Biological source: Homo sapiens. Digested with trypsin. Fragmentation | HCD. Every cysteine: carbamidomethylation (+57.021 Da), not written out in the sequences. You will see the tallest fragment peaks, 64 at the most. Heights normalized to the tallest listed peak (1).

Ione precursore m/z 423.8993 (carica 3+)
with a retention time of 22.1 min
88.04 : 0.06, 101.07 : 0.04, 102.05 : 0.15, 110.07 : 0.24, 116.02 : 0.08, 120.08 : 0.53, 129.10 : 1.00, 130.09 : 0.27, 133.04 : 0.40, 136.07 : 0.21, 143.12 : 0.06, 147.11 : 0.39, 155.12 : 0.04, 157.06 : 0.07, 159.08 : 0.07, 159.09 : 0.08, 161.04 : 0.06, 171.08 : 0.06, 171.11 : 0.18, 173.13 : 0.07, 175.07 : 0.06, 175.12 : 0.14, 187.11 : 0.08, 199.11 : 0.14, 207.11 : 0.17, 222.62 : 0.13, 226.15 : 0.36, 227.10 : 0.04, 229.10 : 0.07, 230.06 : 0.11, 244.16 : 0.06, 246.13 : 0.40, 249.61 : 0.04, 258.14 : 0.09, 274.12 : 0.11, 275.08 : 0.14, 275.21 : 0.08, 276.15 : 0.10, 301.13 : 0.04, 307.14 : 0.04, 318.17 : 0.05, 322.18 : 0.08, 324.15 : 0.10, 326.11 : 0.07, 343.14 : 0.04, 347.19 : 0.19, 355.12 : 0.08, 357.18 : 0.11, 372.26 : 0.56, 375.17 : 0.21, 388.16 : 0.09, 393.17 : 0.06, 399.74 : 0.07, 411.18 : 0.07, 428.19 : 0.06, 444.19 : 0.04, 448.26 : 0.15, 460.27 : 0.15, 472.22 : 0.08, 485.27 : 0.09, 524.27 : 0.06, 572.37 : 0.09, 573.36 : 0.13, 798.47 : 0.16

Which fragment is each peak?
129.10 y1-H2O
372.26 y3
133.04 a1
246.13 a2
147.11 y1
130.09 y1-NH3
375.17 b3
798.47 y7
448.26 y8²⁺
102.05 imm E
274.12 b2
324.15 internal-PPE
572.37 y5
275.21 y2
472.22 b4
399.74 y7²⁺
411.18 internal-PPES
524.27 internal-PPESI

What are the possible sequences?
CLTPPESIPKK
Reliability: near certain, 99%

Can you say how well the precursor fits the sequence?
Referenced to the computed m/z of 423.9006, the error is -3.0 ppm.

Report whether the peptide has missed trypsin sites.
1 (after K10).